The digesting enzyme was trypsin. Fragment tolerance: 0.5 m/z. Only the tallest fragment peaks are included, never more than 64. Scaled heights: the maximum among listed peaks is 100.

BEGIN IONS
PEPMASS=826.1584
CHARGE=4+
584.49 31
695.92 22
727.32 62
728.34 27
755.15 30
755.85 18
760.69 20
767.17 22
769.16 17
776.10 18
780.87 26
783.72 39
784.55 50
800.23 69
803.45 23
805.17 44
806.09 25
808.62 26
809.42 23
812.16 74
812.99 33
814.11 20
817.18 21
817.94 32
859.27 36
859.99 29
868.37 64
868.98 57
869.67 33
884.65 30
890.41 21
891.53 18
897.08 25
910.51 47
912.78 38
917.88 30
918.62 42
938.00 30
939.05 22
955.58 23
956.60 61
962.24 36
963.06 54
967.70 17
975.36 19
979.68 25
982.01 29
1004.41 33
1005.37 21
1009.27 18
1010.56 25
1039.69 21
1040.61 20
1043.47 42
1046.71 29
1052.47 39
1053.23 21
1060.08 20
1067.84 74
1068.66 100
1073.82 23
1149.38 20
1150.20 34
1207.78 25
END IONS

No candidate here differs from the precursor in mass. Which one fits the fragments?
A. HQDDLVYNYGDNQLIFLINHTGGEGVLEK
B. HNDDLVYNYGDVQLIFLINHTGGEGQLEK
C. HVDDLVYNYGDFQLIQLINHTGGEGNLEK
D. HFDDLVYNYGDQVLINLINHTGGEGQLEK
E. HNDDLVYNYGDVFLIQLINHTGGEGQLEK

The answer is D.

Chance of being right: 99%
Labelled peaks: b9++ at 584.49, b6+ at 727.32, b6+ 13C at 728.34, y14++ at 755.85, y15++ at 812.16, y23+++ at 859.27, y16++ at 868.37, b7+ at 890.41, b15++ at 897.08, y17++ at 917.88, y18++ at 982.01, b8+ at 1004.41, b8+ 13C at 1005.37, b17++ at 1010.56, y19++ at 1039.69